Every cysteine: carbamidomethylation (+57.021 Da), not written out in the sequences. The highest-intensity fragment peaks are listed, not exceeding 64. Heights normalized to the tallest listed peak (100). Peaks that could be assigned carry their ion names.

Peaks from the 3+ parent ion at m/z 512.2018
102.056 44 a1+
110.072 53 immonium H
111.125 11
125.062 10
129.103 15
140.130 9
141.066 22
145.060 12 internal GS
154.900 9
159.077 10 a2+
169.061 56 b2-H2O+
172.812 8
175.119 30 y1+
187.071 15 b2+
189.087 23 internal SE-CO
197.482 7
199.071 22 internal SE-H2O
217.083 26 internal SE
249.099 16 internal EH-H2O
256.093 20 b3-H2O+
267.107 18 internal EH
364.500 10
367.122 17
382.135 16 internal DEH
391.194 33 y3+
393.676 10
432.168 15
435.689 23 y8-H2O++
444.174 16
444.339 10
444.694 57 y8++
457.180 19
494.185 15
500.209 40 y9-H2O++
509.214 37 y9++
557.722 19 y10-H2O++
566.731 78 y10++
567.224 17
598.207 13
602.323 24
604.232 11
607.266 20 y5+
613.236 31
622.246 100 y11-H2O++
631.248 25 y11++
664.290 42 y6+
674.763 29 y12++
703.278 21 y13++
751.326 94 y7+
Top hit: EGSEDEHSGSESER
Conf.: confident
Alternatives: -
Molecular formula: C57H87N19O31
Theoretical neutral mass: 1533.5815 Da
Mass error: +1.3 ppm
Cleavages seen: 11 of 13
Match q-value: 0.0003
Source protein: RNA polymerase II-associated factor 1 homolog (PAF1, Q8N7H5)
Residues: 407-420
Measured neutral mass: 1533.584 Da
Residues whose order the peaks leave open: S10-E11, S12-E13

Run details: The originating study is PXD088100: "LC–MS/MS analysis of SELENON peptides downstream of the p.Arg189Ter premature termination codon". The sample originates from Homo sapiens. The study tests whether the SELENON p.Arg189Ter nonsense variant undergoes translational readthrough by looking for peptides downstream of the premature stop codon. HEK293 cells expressing wild-type or R189* SELENON, grown with sodium selenite, were analysed as whole-cell lysates and as FLAG immunoprecipitates, one run each. Conditions of this sample: strain: HEK293; material: cultured cells; genotype: expressing SELENON R189* nonsense variant (FLAG-tagged); treatment: sodium selenite; dose: 1 µM; extract: whole-cell lysate, gel-separated. enzyme=trypsin. Note that the data were acquired on Q Exactive with HCD fragmentation.